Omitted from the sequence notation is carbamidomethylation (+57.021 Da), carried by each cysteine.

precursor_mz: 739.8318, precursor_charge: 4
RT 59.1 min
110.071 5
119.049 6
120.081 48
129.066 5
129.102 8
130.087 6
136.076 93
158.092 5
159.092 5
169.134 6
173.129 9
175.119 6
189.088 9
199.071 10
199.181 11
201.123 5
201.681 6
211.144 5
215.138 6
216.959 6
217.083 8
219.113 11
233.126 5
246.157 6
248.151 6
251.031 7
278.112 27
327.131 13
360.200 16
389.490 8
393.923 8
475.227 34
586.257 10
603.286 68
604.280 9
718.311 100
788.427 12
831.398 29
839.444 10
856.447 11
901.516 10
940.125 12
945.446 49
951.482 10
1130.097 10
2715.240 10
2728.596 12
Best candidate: DTQQGMYDAVLHVGDFAYNLDQDNAR, 90%
Explained intensity: 71%
Bonds covered: 9 of 25
Source protein: Acid phosphatase type 7 (ACP7, Q6ZNF0)
Protein positions: 156-181
Taxon: Homo sapiens
Precursor neutral mass: 2955.298 Da
Residues whose order the peaks leave open: D1-T2, Q3-Y18
Fragment ions: 110.07 (immonium H); 120.08 (immonium F); 136.08 (immonium Y); 158.09 (y1-NH3); 175.12 (y1); 189.09 (a2); 199.07 (b2-H2O); 217.08 (b2); 219.11 (FA internal); 246.16 (y2); 278.11 (YN internal); 327.13 (b3-H2O); 360.20 (y3); 475.23 (y4); 586.26 (y5-NH3); 603.29 (y5); 718.31 (y6); 831.40 (y7); 945.45 (y8)

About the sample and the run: Sample: Homo sapiens. The protein sample was treated with trypsin for digestion. The fragments were produced by HCD.